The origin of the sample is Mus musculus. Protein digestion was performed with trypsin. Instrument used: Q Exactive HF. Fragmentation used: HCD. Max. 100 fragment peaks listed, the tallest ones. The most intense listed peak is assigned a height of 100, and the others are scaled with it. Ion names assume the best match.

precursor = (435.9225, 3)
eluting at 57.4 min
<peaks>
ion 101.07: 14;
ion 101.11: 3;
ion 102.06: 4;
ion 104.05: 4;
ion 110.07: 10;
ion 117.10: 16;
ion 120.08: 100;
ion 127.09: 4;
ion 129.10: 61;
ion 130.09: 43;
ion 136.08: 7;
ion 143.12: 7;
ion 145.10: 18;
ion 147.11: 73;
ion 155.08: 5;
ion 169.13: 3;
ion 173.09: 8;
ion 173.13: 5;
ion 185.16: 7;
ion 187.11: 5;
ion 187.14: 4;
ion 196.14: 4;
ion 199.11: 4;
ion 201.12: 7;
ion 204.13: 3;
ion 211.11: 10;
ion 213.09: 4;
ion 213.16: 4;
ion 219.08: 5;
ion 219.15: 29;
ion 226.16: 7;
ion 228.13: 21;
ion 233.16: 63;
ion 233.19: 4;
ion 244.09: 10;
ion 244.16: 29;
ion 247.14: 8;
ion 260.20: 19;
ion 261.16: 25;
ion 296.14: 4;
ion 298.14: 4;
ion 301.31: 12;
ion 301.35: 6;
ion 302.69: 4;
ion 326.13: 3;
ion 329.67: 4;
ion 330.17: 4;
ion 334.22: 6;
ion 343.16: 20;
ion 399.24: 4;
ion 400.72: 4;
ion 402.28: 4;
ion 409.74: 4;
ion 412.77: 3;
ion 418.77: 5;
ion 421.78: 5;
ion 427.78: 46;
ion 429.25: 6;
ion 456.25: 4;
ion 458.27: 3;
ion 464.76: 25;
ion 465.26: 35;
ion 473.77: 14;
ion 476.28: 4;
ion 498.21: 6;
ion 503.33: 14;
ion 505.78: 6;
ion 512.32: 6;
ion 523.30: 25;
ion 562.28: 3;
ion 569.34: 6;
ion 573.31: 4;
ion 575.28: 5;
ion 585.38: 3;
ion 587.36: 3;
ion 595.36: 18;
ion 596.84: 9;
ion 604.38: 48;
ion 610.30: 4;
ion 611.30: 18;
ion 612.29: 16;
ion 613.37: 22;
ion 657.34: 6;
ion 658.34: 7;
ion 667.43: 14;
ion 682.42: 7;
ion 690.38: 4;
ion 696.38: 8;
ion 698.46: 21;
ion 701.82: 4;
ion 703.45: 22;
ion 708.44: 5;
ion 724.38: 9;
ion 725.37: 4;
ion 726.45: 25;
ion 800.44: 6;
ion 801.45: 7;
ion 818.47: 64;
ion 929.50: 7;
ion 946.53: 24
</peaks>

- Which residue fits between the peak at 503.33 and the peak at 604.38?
  Gap: 101.05 | Match: threonine (T) | Residue mass: 101.05

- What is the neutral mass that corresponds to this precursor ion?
  Neutral mass = 3 × (m/z − 1.00728) = 1304.746 Da.

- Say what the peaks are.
  120.08  imm(F)
147.11  y1
818.47  y7
233.16  a2
129.10  y1-H2O
604.38  y5
130.09  y1-NH3
465.26  y8-NH3++
219.15  internal FV-CO
464.76  y8-H2O++
261.16  b2
523.30  y9++
946.53  y8
703.45  y6
228.13  internal VQ
343.16  internal VQD
503.33  y4
101.07  imm(Q)
473.77  y8++
244.09  internal QD
596.84  y10++
247.14  internal FV
929.50  y8-NH3
801.45  y7-NH3
201.12  internal VT
173.13  internal VT-CO
409.74  y7++
302.69  y5++
402.28  y3
101.11  imm(K)
458.27  internal VTTR

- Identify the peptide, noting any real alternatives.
  LFVQDVTTRVK
Posterior probability: 99%
Runners-up: n/a

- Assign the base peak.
  What appears at m/z 120.08 is imm(F), namely the immonium ion of phenylalanine.

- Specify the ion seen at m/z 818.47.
  Identity of m/z 818.47: y7 - the last 7 residues (DVTTRVK), charge 1+.